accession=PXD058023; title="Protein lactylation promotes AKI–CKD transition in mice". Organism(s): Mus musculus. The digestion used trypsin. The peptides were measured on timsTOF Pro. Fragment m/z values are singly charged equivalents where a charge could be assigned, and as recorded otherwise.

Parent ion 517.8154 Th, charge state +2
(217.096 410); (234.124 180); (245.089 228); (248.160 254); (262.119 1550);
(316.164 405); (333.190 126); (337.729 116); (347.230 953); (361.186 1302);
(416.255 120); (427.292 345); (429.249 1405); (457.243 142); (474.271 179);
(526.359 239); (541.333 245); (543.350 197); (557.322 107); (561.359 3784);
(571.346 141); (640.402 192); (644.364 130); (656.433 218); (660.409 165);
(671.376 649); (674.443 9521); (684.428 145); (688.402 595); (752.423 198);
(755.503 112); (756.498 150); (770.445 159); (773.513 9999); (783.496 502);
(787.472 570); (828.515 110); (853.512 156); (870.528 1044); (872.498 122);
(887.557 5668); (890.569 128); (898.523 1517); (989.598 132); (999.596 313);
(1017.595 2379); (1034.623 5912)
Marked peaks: 234.124: a2; 245.089: b2-NH3; 248.160: y2; 262.119: b2; 333.190: a3; 337.729: y5^2+; 347.230: y3; 361.186: b3; 427.292: int VLK[hydroxyisobutyryl]; 457.243: b4-NH3; 474.271: b4; 526.359: int VLK[hydroxyisobutyryl]V; 541.333: int NVLK[hydroxyisobutyryl]; 543.350: y4-H2O; 561.359: y4; 656.433: y5-H2O; 660.409: a5; 671.376: b5-NH3; 674.443: y5; 688.402: b5; 755.503: y6-H2O; 770.445: b6-NH3; 773.513: y6; 787.472: b6; 870.528: y7-NH3; 887.557: y7; 1034.623: precursor
Putative peptide: FNVLK[hydroxyisobutyryl]VTK
Confidence: highly likely
Modified residues: hydroxyisobutyrylation on K5
Theoretical neutral mass: 1033.6172 Da
Matched intensity: 84%
Bonds covered: 6 of 7